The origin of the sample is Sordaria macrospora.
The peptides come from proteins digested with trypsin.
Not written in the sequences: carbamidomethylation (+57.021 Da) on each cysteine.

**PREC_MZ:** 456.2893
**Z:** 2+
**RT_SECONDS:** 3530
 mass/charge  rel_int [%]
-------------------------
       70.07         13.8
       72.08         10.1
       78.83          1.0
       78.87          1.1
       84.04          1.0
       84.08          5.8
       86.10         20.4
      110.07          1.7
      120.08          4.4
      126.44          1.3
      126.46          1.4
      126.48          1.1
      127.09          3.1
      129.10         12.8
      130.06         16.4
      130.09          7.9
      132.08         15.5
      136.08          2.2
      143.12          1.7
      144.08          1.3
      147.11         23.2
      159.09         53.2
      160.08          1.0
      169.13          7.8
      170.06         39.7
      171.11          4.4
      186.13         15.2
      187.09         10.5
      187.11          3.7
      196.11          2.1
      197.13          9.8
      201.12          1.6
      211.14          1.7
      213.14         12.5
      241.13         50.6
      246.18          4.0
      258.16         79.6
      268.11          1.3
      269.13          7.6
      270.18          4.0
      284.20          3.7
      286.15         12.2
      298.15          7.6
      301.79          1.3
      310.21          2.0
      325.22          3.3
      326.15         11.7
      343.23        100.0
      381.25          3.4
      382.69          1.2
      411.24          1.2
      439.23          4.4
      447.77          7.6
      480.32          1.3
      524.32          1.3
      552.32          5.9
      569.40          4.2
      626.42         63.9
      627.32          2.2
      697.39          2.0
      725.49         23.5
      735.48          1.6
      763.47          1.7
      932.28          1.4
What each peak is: y1 (147.11) | y2 (246.18) | y3 (343.23) | y5 (569.40) | y6 (626.42) | y7 (725.49) | b2 (286.15) | y1-H2O (129.10) | y1-NH3 (130.09) | y3-H2O (325.22) | a2 (258.16) | p-NH3 2+ (447.77) | int. GI-CO (143.12) | int. PV-CO (169.13) | int. GI (171.11) | int. PV (197.13) | int. LP (211.14) | int. VGI (270.18) | int. GIL (284.20) | int. LPV (310.21) | int. GILP (381.25) | imm. P (70.07) | imm. V (72.08) | imm. K-NH3 (84.08) | imm. L/I (86.10) | imm. W (159.09)
Putative peptide: WVGILPVK
Probability correct: 99%
PTMs: none | Molecular formula: C46H74N10O9 | Monoisotopic mass: 910.5640 Da | Share of listed intensity explained: 67% | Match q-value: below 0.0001 | Source protein: Thiamine pyrophosphokinase (SMACR_05633, A0A8S8ZM02) | Organism: Sordaria macrospora | Order not shown by the fragments: none